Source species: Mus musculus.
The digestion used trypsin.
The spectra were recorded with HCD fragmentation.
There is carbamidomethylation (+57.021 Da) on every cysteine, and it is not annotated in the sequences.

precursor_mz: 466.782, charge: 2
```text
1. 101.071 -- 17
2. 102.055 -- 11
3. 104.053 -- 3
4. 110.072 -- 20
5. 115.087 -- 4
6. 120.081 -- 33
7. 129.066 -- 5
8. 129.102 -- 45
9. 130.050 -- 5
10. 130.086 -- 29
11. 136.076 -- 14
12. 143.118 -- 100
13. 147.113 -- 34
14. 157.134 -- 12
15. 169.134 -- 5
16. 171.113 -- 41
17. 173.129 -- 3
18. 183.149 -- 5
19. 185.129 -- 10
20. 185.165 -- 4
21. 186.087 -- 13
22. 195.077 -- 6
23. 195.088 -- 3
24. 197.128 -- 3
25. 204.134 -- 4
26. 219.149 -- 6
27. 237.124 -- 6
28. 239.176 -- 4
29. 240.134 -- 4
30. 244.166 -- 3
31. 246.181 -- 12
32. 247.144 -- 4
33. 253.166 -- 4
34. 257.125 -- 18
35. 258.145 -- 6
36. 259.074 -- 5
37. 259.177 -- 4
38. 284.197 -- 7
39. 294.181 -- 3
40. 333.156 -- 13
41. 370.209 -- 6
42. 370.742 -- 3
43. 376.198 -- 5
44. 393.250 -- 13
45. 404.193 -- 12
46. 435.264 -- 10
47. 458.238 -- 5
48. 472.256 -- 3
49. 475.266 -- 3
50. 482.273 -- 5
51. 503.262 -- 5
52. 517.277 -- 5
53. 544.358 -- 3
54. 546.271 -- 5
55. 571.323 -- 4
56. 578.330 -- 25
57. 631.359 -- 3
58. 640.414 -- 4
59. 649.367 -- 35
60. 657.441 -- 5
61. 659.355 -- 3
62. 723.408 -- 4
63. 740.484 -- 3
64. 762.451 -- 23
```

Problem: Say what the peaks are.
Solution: y1 147.11; y2 246.18; y3 393.25; y5 578.33; y6 649.37; y7 762.45; b2 171.11; b3 284.20; y1-H2O 129.10; y1-NH3 130.09; a2 143.12; int. AG 129.07; int. LA-CO 157.13; int. LA 185.13; int. GQ 186.09; int. FV-CO 219.15; int. FV 247.14; int. AGQ 257.13; int. GQF 333.16; int. LAGQ 370.21; int. AGQF 404.19; imm Q 101.07; imm F 120.08

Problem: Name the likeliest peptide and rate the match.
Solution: AVLAGQFVK, very strong, 99%

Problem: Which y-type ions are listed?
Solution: y1, y2, y3, y5, y6 and y7.